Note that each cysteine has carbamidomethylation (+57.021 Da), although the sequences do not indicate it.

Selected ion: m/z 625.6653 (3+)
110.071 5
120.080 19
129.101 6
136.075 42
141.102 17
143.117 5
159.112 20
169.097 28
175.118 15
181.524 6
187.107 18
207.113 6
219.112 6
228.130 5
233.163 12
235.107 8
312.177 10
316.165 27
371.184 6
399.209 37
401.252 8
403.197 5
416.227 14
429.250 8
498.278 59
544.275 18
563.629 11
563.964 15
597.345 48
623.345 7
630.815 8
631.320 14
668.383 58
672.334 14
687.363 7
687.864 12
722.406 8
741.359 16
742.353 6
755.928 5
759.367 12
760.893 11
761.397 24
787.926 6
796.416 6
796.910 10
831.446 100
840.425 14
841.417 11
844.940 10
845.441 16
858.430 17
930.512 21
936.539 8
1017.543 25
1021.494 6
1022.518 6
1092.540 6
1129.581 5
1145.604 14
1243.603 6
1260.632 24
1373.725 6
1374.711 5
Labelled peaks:
- 175.118: y1+ +R
- 312.177: y2+ +H
- 399.209: y3+ +S
- 498.278: y4+ +V
- 597.345: y5+ +V
- 668.383: y6+ +A
- 831.446: y7+ +Y
- 416.227: y7++
- 930.512: y8+ +V
- 1017.543: y9+ +S
- 1145.604: y10+ +Q
- 1260.632: y11+ +D
- 630.815: y11++
- 1373.725: y12+ +I
- 687.363: y12++
- 760.893: y13++ +F
- 796.416: y14++ +A
- 844.940: y15++ +P
- 563.629: y15+++
- 187.107: b2+ +VS
- 858.430: b8+
- 1243.603: y11-NH3+
- 169.097: b2-H2O+
- 840.425: b8-H2O+
- 841.417: b8-NH3+
- 159.112: a2+
- 207.113: internal YA-CO
- 219.112: internal AF
- 235.107: internal YA
- 316.165: internal PAF
- 403.197: internal SPAF
- 429.250: internal PAFI
- 544.275: internal PAFID
- 672.334: internal PAFIDQ
- 110.071: Imm-H
- 120.080: Imm-F
- 136.075: Imm-Y
- 563.964: y15+++ isotope
- 845.441: y15++ isotope
Call: VSPAFIDQSVYAVVSHR [very high, 99%]
Chemical formula: C85H131N23O25
Precursor error: +2.9 ppm
Bond coverage: 15 of 16
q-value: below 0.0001
Protein: Bacterial alpha-2-macroglobulin MG10 domain-containing protein (TGME49_215910, A0A125YHY7)
Taxon: Toxoplasma gondii
Order not fixed by the main ion series: V1-S2

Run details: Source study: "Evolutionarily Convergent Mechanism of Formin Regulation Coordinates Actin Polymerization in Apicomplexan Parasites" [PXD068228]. The sample was prepared from Toxoplasma gondii ME49. Sample conditions: strain: ME49; extract: in-gel tryptic digest. Enzymatic digestion was performed using trypsin. Source instrument: Orbitrap Eclipse.